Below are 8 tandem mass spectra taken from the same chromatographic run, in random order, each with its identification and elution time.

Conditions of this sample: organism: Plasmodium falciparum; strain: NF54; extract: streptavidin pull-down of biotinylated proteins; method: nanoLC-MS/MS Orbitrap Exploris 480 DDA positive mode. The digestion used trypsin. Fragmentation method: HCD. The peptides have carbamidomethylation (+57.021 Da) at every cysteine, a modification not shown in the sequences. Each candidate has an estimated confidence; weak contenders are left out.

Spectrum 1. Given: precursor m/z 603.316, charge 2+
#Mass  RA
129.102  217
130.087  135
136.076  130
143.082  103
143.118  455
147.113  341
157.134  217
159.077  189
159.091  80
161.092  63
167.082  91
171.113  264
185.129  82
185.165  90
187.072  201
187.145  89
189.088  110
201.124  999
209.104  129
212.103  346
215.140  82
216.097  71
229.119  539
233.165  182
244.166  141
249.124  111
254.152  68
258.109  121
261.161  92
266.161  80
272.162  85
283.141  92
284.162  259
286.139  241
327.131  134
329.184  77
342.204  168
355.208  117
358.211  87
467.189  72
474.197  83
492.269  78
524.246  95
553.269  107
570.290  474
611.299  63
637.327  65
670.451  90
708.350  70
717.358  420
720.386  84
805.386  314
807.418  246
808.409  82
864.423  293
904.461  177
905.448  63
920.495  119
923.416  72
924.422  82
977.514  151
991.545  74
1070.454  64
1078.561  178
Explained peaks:
147.113: y1
244.166: y2
358.211: y3
570.290: y5
717.358: y6
864.423: y7
977.514: y8
229.119: b2
342.204: b3
129.102: y1-H2O
130.087: y1-NH3
553.269: y5-NH3
201.124: a2
327.131: PDN internal
474.197: FPDN internal
Interpretation: DILFFPDNPK (0.99)
Eluted at 36.1 min

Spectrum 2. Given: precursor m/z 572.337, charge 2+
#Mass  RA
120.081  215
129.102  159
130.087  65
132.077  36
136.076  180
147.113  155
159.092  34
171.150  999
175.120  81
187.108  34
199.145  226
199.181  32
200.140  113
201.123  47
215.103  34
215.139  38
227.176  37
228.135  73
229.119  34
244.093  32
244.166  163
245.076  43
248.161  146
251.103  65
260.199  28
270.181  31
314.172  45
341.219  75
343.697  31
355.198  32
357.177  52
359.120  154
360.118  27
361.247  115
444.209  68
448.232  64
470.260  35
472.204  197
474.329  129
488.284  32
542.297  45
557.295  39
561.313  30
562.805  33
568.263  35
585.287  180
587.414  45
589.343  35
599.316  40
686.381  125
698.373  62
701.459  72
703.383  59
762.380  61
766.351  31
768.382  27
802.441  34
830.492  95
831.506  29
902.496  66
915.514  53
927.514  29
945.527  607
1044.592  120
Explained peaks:
147.113: y1
248.161: y2
361.247: y3
474.329: y4
587.414: y5
701.459: y6
830.492: y7
945.527: y8
1044.592: y9
199.145: b2
314.172: b3
129.102: y1-H2O
130.087: y1-NH3
927.514: y8-H2O
171.150: a2
187.108: VD-CO internal
199.181: IL-CO internal
200.140: NI-CO internal
215.103: VD internal
215.139: IT internal
227.176: IL internal
228.135: NI internal
245.076: DE internal
341.219: NIL internal
357.177: ENI internal
359.120: DEN internal
470.260: ENIL internal
472.204: DENI internal
Interpretation: VVDENILITK (0.99)
Probably co-isolated: GGEHITGNFDPTALER, charge 3, m/z 571.95; its peaks: y1 175.120, b3 244.093, y4 488.284, y6 686.381, b8 766.351
Eluted at 27.1 min

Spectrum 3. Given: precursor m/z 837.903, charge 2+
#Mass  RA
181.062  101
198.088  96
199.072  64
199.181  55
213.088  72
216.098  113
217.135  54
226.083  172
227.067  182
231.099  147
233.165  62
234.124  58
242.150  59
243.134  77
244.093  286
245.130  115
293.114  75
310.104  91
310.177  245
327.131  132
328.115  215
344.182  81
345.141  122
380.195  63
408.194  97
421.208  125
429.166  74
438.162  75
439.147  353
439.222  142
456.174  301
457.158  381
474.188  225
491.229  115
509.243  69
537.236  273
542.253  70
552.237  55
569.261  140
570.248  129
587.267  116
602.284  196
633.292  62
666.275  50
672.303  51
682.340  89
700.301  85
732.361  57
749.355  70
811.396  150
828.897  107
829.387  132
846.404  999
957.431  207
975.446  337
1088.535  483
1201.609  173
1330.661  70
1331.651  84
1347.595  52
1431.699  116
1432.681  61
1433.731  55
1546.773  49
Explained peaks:
310.177: y2
439.222: y3
602.284: y4
749.355: y5
846.404: y6
975.446: y7
1088.535: y8
1201.609: y9
1330.661: y10
1431.699: y11
244.093: b2
345.141: b3
474.188: b4
587.267: b5
829.387: b7
421.208: y3-H2O
957.431: y7-H2O
226.083: b2-H2O
227.067: b2-NH3
327.131: b3-H2O
328.115: b3-NH3
456.174: b4-H2O
457.158: b4-NH3
569.261: b5-H2O
570.248: b5-NH3
682.340: b6-H2O
811.396: b7-H2O
1347.595: b11-H2O
216.098: a2
828.897: parent-H2O 2+
213.088: TE-H2O internal
217.135: PF-CO internal
231.099: TE internal
243.134: EI internal
245.130: PF internal
293.114: YE internal
344.182: TEI internal
408.194: PFY internal
537.236: EPFY internal
700.301: PFYEY internal
Interpretation: QDTEIIEPFYEYK (0.99)
Eluted at 33.1 min

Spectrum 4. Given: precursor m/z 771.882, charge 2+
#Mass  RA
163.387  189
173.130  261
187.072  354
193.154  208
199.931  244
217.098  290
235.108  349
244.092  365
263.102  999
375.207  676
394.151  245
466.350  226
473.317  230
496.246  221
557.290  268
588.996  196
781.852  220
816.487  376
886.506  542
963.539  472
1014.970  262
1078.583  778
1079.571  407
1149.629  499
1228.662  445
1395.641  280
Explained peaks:
473.317: y4
816.487: y7
963.539: y8
1078.583: y9
1149.629: y10
263.102: b2
394.151: b3
235.108: a2
Interpretation: FDMADFTIENVLK (0.99)
Eluted at 42.8 min

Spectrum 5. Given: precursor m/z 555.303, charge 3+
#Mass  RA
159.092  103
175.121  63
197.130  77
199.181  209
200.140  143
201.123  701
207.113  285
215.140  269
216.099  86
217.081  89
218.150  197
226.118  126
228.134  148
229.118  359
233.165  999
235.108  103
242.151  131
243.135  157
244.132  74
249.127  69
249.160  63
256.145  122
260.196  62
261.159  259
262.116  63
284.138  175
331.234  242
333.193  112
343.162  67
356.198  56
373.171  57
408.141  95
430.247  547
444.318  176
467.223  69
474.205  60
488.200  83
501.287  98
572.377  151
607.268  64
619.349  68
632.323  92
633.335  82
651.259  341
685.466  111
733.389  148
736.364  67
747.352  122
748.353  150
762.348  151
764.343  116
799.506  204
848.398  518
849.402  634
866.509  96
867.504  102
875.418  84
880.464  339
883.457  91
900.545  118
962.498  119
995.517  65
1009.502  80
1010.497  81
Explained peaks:
218.150: y2
331.234: y3
444.318: y4
572.377: y5
685.466: y6
799.506: y7
900.545: y8
244.132: b2
373.171: b3
488.200: b4
651.259: b5
764.343: b6
200.140: y2-H2O
201.123: y2-NH3
226.118: b2-H2O
408.141: EDY internal
Interpretation: DKEDYLTNLQILAK (0.99)
Probably co-isolated: FLTDMAPWK, charge 2, m/z 554.78; its peaks: b2 261.159, y2 333.193, y3 430.247, y5 632.323, y6 747.352, y7 848.398
Eluted at 34.0 min

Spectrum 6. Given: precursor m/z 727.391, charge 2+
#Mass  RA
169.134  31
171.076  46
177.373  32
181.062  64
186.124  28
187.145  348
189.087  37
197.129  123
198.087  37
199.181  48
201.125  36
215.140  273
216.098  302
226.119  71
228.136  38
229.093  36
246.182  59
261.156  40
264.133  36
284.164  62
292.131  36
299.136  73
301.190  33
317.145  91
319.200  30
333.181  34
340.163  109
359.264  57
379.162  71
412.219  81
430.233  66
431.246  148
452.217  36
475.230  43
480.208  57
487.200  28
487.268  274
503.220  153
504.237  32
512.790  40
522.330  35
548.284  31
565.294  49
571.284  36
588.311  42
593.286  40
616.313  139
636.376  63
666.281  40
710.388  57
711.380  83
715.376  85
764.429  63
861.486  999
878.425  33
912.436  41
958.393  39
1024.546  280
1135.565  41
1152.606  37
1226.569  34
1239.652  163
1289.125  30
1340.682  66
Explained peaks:
246.182: y2
359.264: y3
522.330: y4
636.376: y5
764.429: y6
861.486: y7
431.246: y7 2+
1024.546: y8
1152.606: y9
1239.652: y10
1340.682: y11
215.140: b2
430.233: b4
593.286: b5
1135.565: y9-NH3
197.129: b2-H2O
284.164: b3-H2O
412.219: b4-H2O
187.145: a2
171.076: TS-H2O internal
189.087: TS internal
198.087: SQ-H2O internal
216.098: SQ internal
226.119: PQ internal
264.133: QY-CO internal
292.131: QY internal
299.136: TSQ-H2O internal
317.145: TSQ internal
340.163: PQN internal
379.162: SQY internal
480.208: TSQY internal
616.313: PQNYI internal
715.376: PQNYIV internal
Interpretation: ITSQYPQNYIVK (0.99)
Eluted at 25.0 min

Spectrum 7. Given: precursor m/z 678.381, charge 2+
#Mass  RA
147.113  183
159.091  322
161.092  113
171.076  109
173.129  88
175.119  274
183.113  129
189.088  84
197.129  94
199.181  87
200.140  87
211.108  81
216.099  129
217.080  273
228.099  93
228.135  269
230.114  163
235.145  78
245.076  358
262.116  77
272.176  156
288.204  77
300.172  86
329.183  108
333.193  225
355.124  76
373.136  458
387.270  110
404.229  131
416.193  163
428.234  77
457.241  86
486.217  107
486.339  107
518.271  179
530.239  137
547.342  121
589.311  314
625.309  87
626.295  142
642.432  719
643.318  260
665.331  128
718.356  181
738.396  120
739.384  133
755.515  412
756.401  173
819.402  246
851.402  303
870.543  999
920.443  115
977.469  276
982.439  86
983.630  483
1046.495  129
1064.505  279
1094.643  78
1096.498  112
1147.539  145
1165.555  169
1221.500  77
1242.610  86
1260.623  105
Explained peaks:
175.119: y1
288.204: y2
387.270: y3
486.339: y4
642.432: y6
755.515: y7
870.543: y8
983.630: y9
245.076: b2
373.136: b3
486.217: b4
1094.643: y10-NH3
547.342: y10-H2O 2+
355.124: b3-H2O
217.080: a2
Interpretation: DEQIDIGVVVIR (0.99)
Probably co-isolated: INTQWLLTSGTTEANAWK, charge 3, m/z 678.68; its peaks: y1 147.113, b2 228.135, b3 329.183, y2 333.193, y3 404.229, b4 457.241, y4 518.271, y5 589.311, b5 643.318, y6 718.356, b6 756.401, y7 819.402, y8 920.443, y9 977.469, y10 1064.505, y11 1165.555
Eluted at 36.2 min

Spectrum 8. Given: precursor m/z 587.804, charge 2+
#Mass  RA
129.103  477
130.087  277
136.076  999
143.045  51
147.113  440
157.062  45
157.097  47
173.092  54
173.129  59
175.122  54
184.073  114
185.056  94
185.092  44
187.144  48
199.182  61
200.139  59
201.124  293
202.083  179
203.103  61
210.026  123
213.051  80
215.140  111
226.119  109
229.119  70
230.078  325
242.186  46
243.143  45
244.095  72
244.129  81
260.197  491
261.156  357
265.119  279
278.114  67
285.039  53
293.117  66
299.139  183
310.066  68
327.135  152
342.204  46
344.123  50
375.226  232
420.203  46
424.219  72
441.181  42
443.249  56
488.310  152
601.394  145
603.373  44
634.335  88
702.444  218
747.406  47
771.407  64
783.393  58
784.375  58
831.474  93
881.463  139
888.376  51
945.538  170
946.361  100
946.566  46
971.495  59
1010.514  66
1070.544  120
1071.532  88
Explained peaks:
147.113: y1
260.197: y2
375.226: y3
488.310: y4
601.394: y5
702.444: y6
945.538: y8
230.078: b2
344.123: b3
129.103: y1-H2O
130.087: y1-NH3
242.186: y2-H2O
213.051: b2-NH3
202.083: a2
342.204: LID internal
443.249: TLID internal
Interpretation: NDNETLIDIK (0.99)
Eluted at 26.8 min